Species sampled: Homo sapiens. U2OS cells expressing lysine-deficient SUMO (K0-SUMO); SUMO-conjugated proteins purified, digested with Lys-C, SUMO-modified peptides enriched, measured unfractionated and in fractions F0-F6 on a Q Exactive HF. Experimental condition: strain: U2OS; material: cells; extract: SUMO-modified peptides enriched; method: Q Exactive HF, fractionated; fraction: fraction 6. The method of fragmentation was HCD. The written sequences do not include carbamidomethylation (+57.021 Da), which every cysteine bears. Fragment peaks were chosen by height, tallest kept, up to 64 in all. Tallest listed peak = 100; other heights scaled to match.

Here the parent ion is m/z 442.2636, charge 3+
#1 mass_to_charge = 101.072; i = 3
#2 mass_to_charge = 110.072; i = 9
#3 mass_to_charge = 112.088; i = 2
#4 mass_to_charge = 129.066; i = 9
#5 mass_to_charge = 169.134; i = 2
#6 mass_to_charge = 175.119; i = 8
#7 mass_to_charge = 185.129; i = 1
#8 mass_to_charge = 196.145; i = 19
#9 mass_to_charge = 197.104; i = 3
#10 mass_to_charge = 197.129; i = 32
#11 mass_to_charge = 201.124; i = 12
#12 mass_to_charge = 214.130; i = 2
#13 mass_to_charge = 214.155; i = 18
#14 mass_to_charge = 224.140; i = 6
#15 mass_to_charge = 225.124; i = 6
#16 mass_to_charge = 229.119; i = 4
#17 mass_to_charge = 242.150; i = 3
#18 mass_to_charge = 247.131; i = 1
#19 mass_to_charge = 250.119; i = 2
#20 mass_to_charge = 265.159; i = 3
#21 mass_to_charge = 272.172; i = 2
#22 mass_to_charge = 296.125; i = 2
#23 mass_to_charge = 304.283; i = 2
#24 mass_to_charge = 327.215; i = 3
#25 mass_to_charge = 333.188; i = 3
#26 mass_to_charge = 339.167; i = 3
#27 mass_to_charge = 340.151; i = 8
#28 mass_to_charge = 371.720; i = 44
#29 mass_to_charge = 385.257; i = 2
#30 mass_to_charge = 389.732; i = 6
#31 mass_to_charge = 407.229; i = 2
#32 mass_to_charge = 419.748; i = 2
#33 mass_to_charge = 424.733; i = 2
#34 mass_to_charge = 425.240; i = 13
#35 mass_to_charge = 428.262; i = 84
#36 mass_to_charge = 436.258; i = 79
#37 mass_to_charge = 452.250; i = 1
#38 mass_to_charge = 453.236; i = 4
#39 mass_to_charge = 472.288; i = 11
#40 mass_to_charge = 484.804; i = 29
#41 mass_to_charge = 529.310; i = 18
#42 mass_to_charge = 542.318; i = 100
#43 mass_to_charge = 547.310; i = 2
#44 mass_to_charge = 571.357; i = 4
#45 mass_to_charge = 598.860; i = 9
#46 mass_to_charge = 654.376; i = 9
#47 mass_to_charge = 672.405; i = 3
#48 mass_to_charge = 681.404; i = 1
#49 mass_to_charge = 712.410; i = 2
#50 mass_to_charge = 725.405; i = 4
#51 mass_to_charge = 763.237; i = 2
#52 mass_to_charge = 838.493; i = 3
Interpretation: QIDILGRPVSAR (confidence 99%)
Mods: none
Elemental formula: C57H101N19O17
Calculated monoisotopic mass: 1323.7623 Da
Precursor error: +5.0 ppm
Measured neutral mass: 1323.769 Da
Order taken from the database: G6-R7, P8-V9, S10-A11
Peak identities:
- 101.072: a1
- 112.088: R-NH3 immonium
- 169.134: internal PV-CO
- 175.119: y1
- 197.129: internal PV
- 201.124: internal ID-CO
- 214.130: internal GR
- 214.155: a2
- 224.140: b2-H2O
- 225.124: b2-NH3
- 229.119: internal ID
- 242.150: b2
- 265.159: y5++
- 327.215: internal LGR
- 333.188: y3
- 339.167: b3-H2O
- 340.151: b3-NH3
- 371.720: y7++
- 389.732: b7-H2O++
- 419.748: y8-NH3++
- 428.262: y8++
- 436.258: precursor-H2O+++
- 452.250: b4-H2O
- 453.236: b4-NH3
- 484.804: y9++
- 529.310: y5
- 542.318: y10++
- 598.860: y11++
- 725.405: y7-NH3
- 838.493: y8-NH3